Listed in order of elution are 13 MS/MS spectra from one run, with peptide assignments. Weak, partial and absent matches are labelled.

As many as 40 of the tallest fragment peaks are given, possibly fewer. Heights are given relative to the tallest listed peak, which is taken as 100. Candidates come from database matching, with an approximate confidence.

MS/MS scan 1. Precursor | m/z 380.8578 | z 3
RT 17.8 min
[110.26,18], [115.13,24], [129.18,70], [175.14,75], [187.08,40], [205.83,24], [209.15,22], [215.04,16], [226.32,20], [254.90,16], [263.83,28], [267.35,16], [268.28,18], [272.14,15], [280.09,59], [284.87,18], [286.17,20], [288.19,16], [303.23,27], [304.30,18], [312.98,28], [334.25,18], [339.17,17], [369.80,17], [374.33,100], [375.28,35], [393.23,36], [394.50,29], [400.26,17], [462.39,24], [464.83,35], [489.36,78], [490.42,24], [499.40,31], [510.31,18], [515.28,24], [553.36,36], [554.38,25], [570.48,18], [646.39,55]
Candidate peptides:
* AAHLC(+57.02)VDAQR (high)
Modifications: carbamidomethylation on C5
Monoisotopic mass: 1139.5506 Da
Explained intensity: 43%
Backbone bonds with an ion: 7 of 9
Precursor neutral mass: 1139.552 Da
Annotated peaks: imm(H) (110.26), a2 (115.13), y1 (175.14), b5-18^2 (268.28), b3 (280.09), y2 (303.23), y3 (374.33), y3 iso1 (375.28), b4 (393.23), y4 (489.36), y4 iso1 (490.42), b5 (553.36)

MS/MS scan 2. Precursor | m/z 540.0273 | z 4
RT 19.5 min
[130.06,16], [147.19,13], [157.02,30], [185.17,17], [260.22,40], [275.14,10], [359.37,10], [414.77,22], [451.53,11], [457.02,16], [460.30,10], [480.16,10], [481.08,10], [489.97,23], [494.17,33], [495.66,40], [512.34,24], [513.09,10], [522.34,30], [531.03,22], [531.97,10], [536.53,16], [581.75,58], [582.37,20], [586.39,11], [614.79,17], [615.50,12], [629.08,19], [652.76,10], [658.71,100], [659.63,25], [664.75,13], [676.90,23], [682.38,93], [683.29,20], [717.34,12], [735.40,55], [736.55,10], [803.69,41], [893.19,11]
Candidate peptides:
* LAMVHHPDRNPGDKEAEIK (high)
Modifications: none
Monoisotopic mass: 2156.0797 Da
Explained intensity: 56%
Backbone bonds with an ion: 11 of 18
Protein: Chaperone protein DnaJ (dnaJ, A9W6R8)
Precursor neutral mass: 2156.080 Da
Annotated peaks: y1-17 (130.06), y1 (147.19), a2 (157.02), b2 (185.17), y2 (260.22), y6^2 (359.37), b8^2 (451.53), y4 (460.30), b13^3 (481.08), y9^2 (494.17), y15^3 (581.75), b10^2 (586.39), y16^3 (614.79), y11^2 (629.08), y17^3 (658.71), y18^3 (682.38), y6 (717.34), y14^2 (803.69)

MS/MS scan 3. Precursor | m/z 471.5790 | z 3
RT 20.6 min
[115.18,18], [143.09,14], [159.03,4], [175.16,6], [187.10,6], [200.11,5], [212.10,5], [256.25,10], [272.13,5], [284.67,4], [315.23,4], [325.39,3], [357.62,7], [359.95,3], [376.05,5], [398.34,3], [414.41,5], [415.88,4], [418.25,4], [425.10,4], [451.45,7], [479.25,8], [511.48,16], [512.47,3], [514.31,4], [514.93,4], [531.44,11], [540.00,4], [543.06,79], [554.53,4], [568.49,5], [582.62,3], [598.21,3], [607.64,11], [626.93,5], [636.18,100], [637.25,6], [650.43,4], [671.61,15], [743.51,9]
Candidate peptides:
* AAGEGAGRPDIATAR (high)
Modifications: none
Monoisotopic mass: 1411.7168 Da
Explained intensity: 67%
Backbone bonds with an ion: 9 of 14
Precursor neutral mass: 1411.715 Da
Annotated peaks: a2 (115.18), b2 (143.09), y1 (175.16), b3 (200.11), y4 (418.25), y9^2 (479.25), y5 (531.44), y11^2 (543.06), y12^2 (607.64), y13^2 (636.18), y14^2 (671.61), y7 (743.51)

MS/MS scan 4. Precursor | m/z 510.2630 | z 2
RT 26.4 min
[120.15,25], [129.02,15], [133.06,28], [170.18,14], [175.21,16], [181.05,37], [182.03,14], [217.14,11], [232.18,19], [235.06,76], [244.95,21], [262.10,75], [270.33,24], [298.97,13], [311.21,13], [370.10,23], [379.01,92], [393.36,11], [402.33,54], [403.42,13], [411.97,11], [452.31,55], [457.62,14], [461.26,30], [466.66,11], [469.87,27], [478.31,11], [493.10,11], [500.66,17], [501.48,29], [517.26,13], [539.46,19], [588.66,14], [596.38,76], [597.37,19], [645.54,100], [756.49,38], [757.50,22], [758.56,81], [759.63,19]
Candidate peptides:
* NM(+15.99)IGAEQLK (high)
Modifications: oxidation on M2
Monoisotopic mass: 1018.5117 Da
Explained intensity: 27%
Backbone bonds with an ion: 4 of 8
Precursor neutral mass: 1018.511 Da
Annotated peaks: b2 (262.10), precursor-18^2 (501.48), y4 (517.26), y5 (588.66), y6 (645.54), y7 (758.56), y7 iso1 (759.63)

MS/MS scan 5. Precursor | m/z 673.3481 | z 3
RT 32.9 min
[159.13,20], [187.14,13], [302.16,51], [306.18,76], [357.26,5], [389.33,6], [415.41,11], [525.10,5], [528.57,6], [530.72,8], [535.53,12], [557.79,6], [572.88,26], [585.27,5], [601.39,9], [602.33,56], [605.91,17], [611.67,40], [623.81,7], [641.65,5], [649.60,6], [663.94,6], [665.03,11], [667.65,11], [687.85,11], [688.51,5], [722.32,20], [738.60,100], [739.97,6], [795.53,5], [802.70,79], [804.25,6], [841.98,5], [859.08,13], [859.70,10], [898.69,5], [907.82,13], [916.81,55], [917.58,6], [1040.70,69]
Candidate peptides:
* SVDLKTGQPVRDPEYGTR (fairly high)
Modifications: none
Monoisotopic mass: 2017.0229 Da
Explained intensity: 54%
Backbone bonds with an ion: 6 of 17
Precursor neutral mass: 2017.022 Da
Annotated peaks: a2 (159.13), b2 (187.14), b3 (302.16), b8^2 or b4 (415.41), y14^3 (535.53), y16^3 (611.67), precursor-18^3 (667.65), y12^2 (687.85), y6 (722.32), y13^2 (738.60), y14^2 (802.70), y15^2 (859.08), y16-18^2 or y16-17^2 (907.82), y16^2 (916.81)

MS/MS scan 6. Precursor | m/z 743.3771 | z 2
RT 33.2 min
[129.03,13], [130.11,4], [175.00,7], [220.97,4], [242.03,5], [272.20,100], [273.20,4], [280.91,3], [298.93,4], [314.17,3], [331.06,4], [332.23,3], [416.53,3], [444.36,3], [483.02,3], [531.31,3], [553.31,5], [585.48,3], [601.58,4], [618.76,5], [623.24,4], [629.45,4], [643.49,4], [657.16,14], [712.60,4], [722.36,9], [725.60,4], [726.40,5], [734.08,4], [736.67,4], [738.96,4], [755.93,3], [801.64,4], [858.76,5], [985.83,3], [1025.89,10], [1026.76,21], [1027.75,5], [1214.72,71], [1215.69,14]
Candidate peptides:
* RAPLDSGAYPADPR (fairly high)
Modifications: none
Monoisotopic mass: 1484.7372 Da
Explained intensity: 56%
Backbone bonds with an ion: 3 of 13
Precursor neutral mass: 1484.740 Da
Annotated peaks: a1 (129.03), y1 (175.00), y2 (272.20), b5 (553.31), b6-17 (623.24), b12 (1214.72), b12 iso1 (1215.69)

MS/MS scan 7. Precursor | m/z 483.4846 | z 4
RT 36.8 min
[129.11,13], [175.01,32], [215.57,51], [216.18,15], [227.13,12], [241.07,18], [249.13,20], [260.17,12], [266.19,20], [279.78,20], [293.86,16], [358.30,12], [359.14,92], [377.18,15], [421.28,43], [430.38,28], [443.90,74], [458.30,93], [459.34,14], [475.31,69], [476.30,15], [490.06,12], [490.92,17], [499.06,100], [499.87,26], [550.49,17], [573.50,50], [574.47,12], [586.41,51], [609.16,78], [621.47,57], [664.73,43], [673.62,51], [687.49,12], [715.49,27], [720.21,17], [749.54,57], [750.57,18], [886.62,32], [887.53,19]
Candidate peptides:
* SRDVQEAMQHQAEFVR (high)
Modifications: none
Monoisotopic mass: 1929.9115 Da
Explained intensity: 62%
Backbone bonds with an ion: 10 of 15
Precursor neutral mass: 1929.909 Da
Annotated peaks: a2 (216.18), b2-17 (227.13), b5^2 (293.86), b6^2 (358.30), b3 (359.14), y3 (421.28), a4 (430.38), y7^2 (443.90), b4 (458.30), y4 (550.49), y9^2 (573.50), b5 (586.41), y10^2 (609.16), y5 (621.47), y11^2 (673.62), a6 (687.49), b6 (715.49), y6 (749.54), y6 iso1 (750.57), y7 (886.62), y7 iso1 (887.53)

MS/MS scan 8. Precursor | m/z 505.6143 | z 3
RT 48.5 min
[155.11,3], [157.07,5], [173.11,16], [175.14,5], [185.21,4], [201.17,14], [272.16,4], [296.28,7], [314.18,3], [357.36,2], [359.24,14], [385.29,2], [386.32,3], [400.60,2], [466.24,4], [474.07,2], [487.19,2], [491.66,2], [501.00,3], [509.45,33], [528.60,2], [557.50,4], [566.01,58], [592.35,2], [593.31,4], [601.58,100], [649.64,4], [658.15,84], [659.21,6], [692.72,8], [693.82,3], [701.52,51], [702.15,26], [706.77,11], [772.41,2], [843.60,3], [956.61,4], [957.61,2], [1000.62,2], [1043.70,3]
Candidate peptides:
* LSLALSNGREDLAR (high)
Modifications: none
Monoisotopic mass: 1513.8213 Da
Explained intensity: 77%
Backbone bonds with an ion: 7 of 13
Precursor neutral mass: 1513.821 Da
Annotated peaks: y1-18 (157.07), a2 (173.11), y1 (175.14), b2 (201.17), b3-18 (296.28), b3 (314.18), y3 (359.24), b4 (385.29), y9^2 (509.45), y10^2 (566.01), y11-18^2 (592.35), y11^2 (601.58), y12^2 (658.15), y13^2 (701.52)

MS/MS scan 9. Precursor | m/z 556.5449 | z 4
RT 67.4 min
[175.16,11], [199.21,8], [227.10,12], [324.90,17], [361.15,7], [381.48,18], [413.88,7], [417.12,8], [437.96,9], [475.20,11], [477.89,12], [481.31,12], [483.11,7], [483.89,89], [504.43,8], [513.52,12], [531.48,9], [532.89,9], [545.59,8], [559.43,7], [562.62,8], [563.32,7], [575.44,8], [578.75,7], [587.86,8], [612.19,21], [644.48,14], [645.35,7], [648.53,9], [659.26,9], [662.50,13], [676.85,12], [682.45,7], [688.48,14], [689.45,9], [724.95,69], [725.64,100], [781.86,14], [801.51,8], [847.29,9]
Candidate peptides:
* TGSDVAMIPEVANHLIASGGKR (high)
Modifications: none
Monoisotopic mass: 2222.1478 Da
Explained intensity: 52%
Backbone bonds with an ion: 13 of 21
Precursor neutral mass: 2222.150 Da
Annotated peaks: y1 (175.16), b4 (361.15), y4 (417.12), y14^3 (483.89), y5 (504.43), b6 (531.48), y11^2 (562.62), y6 (575.44), y12^2 (612.19), b7-18 (644.48), b7-18 iso1 (645.35), b7 (662.50), y13^2 (676.85), y7 (688.48), y14^2 (724.95), y15^2 (781.86), y8 (801.51), y16^2 (847.29)

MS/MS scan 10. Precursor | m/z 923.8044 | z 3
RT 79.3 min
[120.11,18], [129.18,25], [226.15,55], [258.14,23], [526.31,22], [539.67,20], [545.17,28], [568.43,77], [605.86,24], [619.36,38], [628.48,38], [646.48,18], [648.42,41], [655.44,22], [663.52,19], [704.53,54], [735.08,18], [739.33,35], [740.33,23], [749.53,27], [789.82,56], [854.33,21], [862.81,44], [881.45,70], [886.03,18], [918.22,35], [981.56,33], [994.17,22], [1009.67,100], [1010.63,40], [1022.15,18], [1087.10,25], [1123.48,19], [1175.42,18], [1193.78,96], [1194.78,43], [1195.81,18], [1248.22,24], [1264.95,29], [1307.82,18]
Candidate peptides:
* GVAERDFSFPKGDVAPTVLMFTQEK (fairly high)
Modifications: none
Monoisotopic mass: 2768.3844 Da
Explained intensity: 43%
Backbone bonds with an ion: 7 of 24
Precursor neutral mass: 2768.391 Da
Annotated peaks: imm(F) (120.11), a2 or y1-18 (129.18), b6 (628.48), b12^2 (646.48), b22^3 (789.82), y16^2 (881.45), precursor-18^3 (918.22), b19^2 (994.17), b9 (1009.67), b9 iso1 (1010.63), y10 (1193.78), y10 iso1 (1194.78), y11 (1264.95)

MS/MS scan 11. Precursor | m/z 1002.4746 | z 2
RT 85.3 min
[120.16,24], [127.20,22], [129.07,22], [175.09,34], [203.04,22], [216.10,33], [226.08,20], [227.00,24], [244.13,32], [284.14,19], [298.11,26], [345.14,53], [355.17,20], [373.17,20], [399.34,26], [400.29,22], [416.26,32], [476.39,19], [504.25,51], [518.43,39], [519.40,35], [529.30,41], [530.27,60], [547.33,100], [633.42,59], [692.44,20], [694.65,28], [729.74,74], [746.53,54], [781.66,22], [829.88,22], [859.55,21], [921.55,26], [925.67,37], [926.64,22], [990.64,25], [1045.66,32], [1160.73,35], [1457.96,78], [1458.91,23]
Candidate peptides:
* AMTNEPSIDWLLENQDK (high)
Modifications: none
Monoisotopic mass: 2002.9306 Da
Explained intensity: 50%
Backbone bonds with an ion: 8 of 16
Precursor neutral mass: 2002.935 Da
Annotated peaks: a2 (175.09), b2 (203.04), y4 (504.25), b5-18 (529.30), b5-17 (530.27), b5 (547.33), y5 (633.42), y12^2 (729.74), y6 (746.53), y7 (859.55), y8 (1045.66), y9 (1160.73), y12 (1457.96), y12 iso1 (1458.91)

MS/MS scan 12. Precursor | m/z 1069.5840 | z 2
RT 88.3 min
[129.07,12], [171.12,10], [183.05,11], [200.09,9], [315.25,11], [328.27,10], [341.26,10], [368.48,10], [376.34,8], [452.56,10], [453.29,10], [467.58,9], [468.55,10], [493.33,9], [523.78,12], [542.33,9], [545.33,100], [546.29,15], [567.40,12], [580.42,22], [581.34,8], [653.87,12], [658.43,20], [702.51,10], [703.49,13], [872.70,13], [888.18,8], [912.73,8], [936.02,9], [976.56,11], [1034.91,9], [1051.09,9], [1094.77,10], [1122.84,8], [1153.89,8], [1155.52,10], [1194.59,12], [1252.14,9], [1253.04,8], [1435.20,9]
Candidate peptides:
* AQAGQTVAAGANLLTLLPSEGR (fairly high)
Modifications: none
Monoisotopic mass: 2137.1491 Da
Explained intensity: 36%
Backbone bonds with an ion: 6 of 21
Precursor neutral mass: 2137.153 Da
Annotated peaks: b2-17 (183.05), b2 (200.09), b4 (328.27), y5 (545.33), y5 iso1 (546.29), y6 (658.43), y8 (872.70), b13 (1153.89)

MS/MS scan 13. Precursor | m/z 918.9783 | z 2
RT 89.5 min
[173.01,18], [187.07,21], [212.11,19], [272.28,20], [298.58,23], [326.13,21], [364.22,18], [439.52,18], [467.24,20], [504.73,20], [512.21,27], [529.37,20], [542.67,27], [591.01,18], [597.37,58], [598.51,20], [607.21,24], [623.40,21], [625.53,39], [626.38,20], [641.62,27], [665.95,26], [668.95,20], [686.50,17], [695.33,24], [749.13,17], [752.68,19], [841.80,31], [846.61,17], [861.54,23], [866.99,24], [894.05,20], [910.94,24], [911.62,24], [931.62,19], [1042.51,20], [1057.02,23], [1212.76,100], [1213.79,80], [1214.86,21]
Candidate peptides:
* WPDLLPALGEGQGQEVK (low)
Precursor neutral mass: 1835.942 Da
Annotated peaks: b4 (512.21), a5 (597.37), y12^2 or b5-18 (607.21), b5 (625.53), b5 iso1 (626.38), y9 (931.62), y12 (1212.76), y12 iso1 (1213.79)

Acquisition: The sample originates from Methylorubrum extorquens PA1. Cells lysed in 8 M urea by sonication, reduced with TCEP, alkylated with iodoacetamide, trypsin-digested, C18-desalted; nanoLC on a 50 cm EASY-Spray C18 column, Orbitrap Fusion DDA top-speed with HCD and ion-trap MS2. Sample details: strain: PA1; material: bacterial cells. Protein cleavage by trypsin. Fragmentation was carried out by HCD, with Orbitrap Fusion as the instrument. The fragment scans are low resolution (about ±0.5 m/z).